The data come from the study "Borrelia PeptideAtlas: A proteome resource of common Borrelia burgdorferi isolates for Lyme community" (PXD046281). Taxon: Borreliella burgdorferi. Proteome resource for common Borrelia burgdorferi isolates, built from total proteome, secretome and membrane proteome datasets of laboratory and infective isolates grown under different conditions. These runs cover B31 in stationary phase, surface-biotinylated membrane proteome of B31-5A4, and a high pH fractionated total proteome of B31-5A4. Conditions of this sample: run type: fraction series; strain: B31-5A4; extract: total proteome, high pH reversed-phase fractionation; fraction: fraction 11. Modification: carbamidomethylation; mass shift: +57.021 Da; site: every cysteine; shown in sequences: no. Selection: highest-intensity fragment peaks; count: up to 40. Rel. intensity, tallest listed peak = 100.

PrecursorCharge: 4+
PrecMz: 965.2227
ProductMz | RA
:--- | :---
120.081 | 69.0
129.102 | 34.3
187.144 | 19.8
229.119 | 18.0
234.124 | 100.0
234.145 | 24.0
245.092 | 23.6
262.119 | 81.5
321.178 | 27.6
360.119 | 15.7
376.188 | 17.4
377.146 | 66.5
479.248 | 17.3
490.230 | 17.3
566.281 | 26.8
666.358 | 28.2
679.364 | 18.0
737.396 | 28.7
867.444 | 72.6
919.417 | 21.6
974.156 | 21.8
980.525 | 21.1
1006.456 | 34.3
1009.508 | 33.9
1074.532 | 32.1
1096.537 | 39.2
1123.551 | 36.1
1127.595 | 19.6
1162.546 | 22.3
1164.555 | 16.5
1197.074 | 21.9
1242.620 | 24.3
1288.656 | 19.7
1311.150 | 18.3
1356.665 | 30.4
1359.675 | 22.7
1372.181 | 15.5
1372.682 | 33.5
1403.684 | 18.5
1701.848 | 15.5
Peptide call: no confident match